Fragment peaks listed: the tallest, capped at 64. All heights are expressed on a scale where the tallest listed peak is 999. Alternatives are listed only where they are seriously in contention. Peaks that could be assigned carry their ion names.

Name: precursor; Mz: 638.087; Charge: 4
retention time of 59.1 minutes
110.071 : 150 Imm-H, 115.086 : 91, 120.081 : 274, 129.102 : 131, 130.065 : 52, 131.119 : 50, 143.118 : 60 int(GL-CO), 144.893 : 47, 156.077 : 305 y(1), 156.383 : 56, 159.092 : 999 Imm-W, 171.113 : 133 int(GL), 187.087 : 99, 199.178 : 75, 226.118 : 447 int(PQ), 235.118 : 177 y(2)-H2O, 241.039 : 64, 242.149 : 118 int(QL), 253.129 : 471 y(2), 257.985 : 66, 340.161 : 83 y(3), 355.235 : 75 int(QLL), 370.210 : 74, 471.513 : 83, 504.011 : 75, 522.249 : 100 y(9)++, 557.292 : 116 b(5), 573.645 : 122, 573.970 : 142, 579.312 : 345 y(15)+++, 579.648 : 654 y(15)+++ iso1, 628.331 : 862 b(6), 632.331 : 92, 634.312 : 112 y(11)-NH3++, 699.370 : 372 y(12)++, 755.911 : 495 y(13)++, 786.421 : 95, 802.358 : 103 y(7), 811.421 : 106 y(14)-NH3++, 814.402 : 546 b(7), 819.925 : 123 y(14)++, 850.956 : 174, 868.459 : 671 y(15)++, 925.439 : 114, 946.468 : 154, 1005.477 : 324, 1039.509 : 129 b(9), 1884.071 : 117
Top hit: KEGLEAWPQLLQLLQHSTHSPH
How sure: 99%
Modifications: none
Elemental formula: C115H177N33O33
Matched intensity: 75%
Backbone bonds with an ion: 11 of 21
Protein match: Importin-4 (IPO4, Q8TEX9)
Position in protein: 110-131
Taxon: Homo sapiens
Residues the ladder does not order: K1-E5, L11-L13, L14-Q15, H16-H19

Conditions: Material from Homo sapiens was analysed. The fragmentation method was HCD.